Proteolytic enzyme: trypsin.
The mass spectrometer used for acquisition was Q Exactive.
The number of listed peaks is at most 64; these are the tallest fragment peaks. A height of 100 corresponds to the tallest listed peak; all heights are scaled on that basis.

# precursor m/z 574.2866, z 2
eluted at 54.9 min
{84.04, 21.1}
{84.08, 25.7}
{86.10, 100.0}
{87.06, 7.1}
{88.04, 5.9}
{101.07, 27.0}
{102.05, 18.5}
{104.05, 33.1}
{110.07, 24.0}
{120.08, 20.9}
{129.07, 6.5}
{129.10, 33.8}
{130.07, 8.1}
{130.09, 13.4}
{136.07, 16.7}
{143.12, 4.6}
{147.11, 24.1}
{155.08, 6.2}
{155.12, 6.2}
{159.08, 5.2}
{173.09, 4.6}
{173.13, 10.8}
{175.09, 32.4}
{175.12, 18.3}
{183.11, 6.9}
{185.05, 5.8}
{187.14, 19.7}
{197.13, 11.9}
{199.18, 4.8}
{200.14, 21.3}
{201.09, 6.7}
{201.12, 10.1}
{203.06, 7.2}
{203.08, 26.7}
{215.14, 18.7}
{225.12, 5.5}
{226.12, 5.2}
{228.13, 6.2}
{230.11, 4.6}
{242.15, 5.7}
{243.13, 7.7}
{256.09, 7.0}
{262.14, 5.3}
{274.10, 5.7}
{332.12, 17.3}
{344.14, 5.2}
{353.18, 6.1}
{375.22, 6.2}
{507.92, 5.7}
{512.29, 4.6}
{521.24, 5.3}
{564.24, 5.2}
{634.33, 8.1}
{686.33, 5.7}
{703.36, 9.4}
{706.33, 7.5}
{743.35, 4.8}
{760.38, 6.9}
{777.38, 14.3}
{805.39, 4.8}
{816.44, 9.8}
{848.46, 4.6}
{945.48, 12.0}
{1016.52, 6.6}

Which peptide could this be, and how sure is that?
  MAEIQAELDK [99%]

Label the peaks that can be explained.
86.10 → imm. L/I
129.10 → y1-H2O
104.05 → imm. M
175.09 → a2
101.07 → imm. Q
203.08 → b2
84.08 → imm. K-NH3
147.11 → y1
84.04 → imm. E-H2O
102.05 → imm. E
332.12 → b3
130.09 → y1-NH3
945.48 → y8
816.44 → y7
703.36 → y6
1016.52 → y9
375.22 → y3
88.04 → imm. D
686.33 → y6-NH3
262.14 → y2

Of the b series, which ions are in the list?
b2 and b3.

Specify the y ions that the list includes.
y1, y2, y3, y6, y7, y8 and y9.